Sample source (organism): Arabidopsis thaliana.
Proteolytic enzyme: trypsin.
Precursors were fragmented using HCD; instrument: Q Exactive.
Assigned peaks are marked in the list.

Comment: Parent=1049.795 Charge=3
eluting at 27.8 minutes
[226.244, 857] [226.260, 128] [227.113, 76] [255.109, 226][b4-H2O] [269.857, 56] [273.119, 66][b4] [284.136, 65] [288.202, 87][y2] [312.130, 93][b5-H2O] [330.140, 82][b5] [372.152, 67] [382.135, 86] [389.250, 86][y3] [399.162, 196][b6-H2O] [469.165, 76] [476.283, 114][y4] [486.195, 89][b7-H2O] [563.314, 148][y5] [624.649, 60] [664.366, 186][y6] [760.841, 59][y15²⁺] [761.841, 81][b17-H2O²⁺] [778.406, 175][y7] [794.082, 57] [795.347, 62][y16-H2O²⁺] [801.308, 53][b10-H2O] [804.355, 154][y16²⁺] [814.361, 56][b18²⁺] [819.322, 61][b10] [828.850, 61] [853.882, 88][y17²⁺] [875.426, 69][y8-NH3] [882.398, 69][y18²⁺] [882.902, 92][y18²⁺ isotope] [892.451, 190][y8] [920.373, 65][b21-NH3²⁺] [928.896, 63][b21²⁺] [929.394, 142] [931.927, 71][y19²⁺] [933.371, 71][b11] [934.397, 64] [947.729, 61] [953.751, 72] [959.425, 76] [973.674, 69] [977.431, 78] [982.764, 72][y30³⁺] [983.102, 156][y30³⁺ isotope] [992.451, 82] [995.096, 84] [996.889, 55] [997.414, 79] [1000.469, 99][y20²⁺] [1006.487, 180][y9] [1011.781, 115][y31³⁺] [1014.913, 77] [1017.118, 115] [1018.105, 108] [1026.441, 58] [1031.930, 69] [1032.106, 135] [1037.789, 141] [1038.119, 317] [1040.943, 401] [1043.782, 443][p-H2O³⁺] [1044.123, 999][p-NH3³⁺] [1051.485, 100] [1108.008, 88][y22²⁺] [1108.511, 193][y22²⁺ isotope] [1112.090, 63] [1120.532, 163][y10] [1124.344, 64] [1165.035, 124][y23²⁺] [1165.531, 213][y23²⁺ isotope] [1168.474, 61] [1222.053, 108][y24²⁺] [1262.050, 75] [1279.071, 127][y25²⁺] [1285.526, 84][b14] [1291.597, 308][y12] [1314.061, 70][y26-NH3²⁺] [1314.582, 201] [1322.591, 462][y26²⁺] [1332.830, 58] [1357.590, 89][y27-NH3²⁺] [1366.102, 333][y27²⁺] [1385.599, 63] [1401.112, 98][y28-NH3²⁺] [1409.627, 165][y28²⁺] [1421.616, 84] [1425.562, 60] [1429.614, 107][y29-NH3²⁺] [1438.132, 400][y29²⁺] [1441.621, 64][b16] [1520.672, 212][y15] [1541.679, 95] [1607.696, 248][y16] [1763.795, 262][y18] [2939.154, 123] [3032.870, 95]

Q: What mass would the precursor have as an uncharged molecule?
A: It is 3146.363 Da, since (m/z − 1.00728) × 3 gives that value.

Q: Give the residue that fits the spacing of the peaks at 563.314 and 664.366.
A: The spacing of 101.052 matches threonine (T), whose residue mass is 101.048.

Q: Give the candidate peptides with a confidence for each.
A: GGSAGSSSNNNNTHVGVSGGDGNNNNNTSSTLR [confident, 99%]